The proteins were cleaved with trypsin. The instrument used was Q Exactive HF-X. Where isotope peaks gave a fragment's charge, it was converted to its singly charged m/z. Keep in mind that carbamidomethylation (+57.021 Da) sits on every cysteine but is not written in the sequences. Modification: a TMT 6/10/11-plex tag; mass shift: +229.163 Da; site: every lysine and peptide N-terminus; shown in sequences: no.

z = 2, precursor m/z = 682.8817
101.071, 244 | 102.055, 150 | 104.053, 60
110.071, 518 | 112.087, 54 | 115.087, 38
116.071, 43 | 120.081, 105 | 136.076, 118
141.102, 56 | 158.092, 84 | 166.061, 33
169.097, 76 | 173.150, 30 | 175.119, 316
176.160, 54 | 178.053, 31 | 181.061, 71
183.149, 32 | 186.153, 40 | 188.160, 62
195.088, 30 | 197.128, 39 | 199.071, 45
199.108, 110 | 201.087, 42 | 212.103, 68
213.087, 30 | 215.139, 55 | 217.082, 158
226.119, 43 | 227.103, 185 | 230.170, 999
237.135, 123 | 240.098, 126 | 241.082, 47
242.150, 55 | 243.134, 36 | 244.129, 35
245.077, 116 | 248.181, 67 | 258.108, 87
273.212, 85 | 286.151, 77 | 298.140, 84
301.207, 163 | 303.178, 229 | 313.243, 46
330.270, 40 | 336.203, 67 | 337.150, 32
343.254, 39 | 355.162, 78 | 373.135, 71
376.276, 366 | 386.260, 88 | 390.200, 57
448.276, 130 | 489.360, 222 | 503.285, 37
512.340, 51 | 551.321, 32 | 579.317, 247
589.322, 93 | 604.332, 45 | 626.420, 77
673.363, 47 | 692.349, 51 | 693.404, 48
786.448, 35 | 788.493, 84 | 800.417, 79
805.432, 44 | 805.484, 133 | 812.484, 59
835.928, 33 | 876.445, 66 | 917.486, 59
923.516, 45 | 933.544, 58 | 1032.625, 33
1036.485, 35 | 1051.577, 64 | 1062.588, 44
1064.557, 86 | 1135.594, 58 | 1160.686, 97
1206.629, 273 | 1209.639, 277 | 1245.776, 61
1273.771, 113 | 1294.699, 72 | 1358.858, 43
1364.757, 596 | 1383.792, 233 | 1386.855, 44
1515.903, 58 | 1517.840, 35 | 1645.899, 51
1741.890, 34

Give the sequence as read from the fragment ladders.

Since the precursor at m/z 682.8817 has charge 2+, its neutral mass is 1363.749 Da.

Series: y; read from: C-terminus; start: water plus a proton (19.018):
y1 175.119: +156.101 = R
y2 303.178: +128.059 = Q
y ion 673.363: +370.185 = a stretch of undetermined residues
y ion 786.448: +113.085 = L/I
y ion 917.486: +131.038 = M
y ion 1064.557: +147.071 = F
Difference between MH+ and the last y ion: 300.20 = A with the terminal +229.16

The b ladder begins at 1.007 (a proton) and is read from the N-terminus:
b1 301.207: +300.200 = A with the terminal +229.16
b2 448.276: +147.069 = F
b3 579.317: +131.041 = M
b5 805.484: +226.167 = perhaps L/I + L/I
b6 933.544: +128.060 = Q
b7 1062.588: +129.044 = E
Whole peptide (MH+, less water) minus the last b ion: 284.16 = perhaps Q + R (order unknown)

The complement of y 673.363 lies 113.08 from b 805.484: L/I

The matched sequence, AFMIIQEQR, has a theoretical mass of 1363.748 Da. Note that the steps do not separate L from I.

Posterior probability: 99%
Labelled peaks: 101.071 [immonium Q], 102.055 [immonium E], 104.053 [immonium M], 112.087 [immonium R-NH3], 120.081 [immonium F], 158.092 [y(1)-NH3], 175.119 [y(1)], 230.170 [intact tag], 273.212 [a(1)], 286.151 [y(2)-NH3], 301.207 [b(1)], 303.178 [y(2)], 448.276 [b(2)], 551.321 [a(3)], 579.317 [b(3)], 673.363 [y(5)], 786.448 [y(6)], 805.484 [b(5)], 917.486 [y(7)], 933.544 [b(6)], 1062.588 [b(7)], 1064.557 [y(8)], 1364.757 [precursor]